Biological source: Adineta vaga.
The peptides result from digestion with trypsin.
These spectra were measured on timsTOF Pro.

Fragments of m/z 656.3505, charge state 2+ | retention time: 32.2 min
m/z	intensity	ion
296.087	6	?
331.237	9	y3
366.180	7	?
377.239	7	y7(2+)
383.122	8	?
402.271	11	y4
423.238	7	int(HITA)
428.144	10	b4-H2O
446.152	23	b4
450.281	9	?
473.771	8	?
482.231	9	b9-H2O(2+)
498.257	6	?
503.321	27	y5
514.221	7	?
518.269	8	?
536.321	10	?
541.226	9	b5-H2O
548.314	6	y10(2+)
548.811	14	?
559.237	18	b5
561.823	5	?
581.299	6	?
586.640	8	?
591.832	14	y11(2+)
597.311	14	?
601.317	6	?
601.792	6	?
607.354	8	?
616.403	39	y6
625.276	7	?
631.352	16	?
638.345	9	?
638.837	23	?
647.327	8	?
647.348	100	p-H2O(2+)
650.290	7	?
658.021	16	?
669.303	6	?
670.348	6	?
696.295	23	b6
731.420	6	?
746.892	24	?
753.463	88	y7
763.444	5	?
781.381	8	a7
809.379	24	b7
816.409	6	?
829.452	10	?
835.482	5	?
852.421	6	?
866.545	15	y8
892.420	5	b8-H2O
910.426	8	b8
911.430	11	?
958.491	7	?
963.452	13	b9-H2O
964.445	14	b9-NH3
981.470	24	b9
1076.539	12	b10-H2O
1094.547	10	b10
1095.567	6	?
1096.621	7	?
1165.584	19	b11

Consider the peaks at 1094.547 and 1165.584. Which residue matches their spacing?
The spacing comes out at 71.037. That corresponds to alanine (A), residue mass 71.037.

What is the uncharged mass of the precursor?
Result 1310.686 Da; calc: (m/z − 1.00728) × 2.

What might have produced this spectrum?
ESDNIHITALAK
Estimated confidence: 0.99

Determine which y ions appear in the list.
y3, y4, y5, y6, y7, y8, y10 and y11.

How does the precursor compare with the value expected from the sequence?
Expected m/z 656.3488; deviation +2.6 ppm.

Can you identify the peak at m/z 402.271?
Identity of m/z 402.271: y4 - the last 4 residues (ALAK), charge 1+.

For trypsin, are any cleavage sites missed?
There are none.